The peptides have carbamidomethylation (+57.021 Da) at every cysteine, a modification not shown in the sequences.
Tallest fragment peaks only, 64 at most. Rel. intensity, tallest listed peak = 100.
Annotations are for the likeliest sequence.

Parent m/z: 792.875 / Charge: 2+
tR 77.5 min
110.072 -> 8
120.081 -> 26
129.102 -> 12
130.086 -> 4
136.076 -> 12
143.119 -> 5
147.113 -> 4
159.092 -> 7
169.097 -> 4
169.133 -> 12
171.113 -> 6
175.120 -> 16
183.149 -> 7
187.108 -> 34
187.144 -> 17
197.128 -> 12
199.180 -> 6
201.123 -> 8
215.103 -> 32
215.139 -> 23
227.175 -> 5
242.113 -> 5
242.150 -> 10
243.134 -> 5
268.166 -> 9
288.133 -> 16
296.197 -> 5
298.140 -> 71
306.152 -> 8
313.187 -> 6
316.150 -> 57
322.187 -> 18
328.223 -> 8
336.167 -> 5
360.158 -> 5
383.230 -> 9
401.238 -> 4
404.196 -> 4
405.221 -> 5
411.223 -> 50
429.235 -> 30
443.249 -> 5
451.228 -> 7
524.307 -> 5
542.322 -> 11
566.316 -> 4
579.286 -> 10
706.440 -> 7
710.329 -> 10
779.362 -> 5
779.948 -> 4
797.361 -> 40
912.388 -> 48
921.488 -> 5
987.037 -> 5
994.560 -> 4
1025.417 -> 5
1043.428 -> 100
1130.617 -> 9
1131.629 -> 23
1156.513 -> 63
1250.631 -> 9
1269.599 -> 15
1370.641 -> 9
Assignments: 120.08 is immonium F | 175.12 is y1 | 187.11 is a2 | 187.14 is int TL-CO | 197.13 is int TL-H2O | 199.18 is int LL-CO | 201.12 is int VT | 215.10 is b2 | 215.14 is int TL | 227.18 is int LL | 298.14 is b3-H2O | 316.15 is b3 | 322.19 is y2 | 328.22 is int TLL | 360.16 is int LMD | 401.24 is a4 | 411.22 is b4-H2O | 429.24 is b4 | 451.23 is y3 | 524.31 is b5-H2O | 542.32 is b5 | 579.29 is y4 | 710.33 is y5 | 797.36 is y6 | 912.39 is y7 | 1025.42 is y8-H2O | 1043.43 is y8 | 1156.51 is y9 | 1269.60 is y10 | 1370.64 is y11
Candidates, best first: {"DVTLLMDSMQEFR": 0.99}
PTMs: none | Formula: C67H109N17O23S2 | Share of listed intensity explained: 75% | Observed mass: 1583.735 Da

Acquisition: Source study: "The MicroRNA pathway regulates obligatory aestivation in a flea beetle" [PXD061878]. The sample was taken from Psylliodes chrysocephalus. Cleavage enzyme: trypsin. Which instrument and fragmentation? Q Exactive and HCD.